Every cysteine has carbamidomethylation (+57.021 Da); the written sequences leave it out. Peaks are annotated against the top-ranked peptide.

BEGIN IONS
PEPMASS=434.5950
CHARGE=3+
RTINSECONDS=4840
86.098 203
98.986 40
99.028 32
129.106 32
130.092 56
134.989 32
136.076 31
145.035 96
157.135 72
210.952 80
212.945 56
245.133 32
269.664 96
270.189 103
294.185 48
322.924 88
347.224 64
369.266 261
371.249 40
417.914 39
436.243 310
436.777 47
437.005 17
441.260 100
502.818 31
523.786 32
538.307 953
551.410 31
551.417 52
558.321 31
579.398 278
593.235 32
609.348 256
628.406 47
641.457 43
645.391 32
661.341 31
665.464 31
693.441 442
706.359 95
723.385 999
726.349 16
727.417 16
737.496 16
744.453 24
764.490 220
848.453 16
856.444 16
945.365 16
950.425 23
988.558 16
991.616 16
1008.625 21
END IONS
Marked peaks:
  723.385 y6
  538.307 y4
  693.441 b6
  579.398 b5
  369.266 b3
  609.348 y5
  764.490 b7
  86.098 imm(L/I)
  270.189 b2
  441.260 y3
  706.359 y6-NH3
  347.224 b6++
  294.185 y2
  551.410 a5
  1008.625 b9
First choice: LRVPLNAPFFK (99%)
Modifications: none
Molecular formula: C64H100N16O13
Calculated mass: 1300.7656 Da
Error: -1.8 ppm
Explained intensity: 70%
Bond coverage: 7 of 10
Order taken from the database: L1-R2, P4-L5, F10-K11

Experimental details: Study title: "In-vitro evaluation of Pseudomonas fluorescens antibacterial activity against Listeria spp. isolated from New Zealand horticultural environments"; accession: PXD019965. Sample species: Pseudomonas fluorescens. Cultures grown 24 h in BHI broth, pelleted; whole-cell lysates urea-denatured, cysteines alkylated with iodoacetamide, trypsin digested; nanoLC-MS/MS on TripleTOF 6600 with information-dependent acquisition, ProteinPilot search against UniProt P. fluorescens. Recorded for this sample: material: cells; medium: BHI broth; time: 24 h growth; extract: whole-cell lysate, tryptic digest. Protein digestion was performed with trypsin. Instrument = TripleTOF 6600.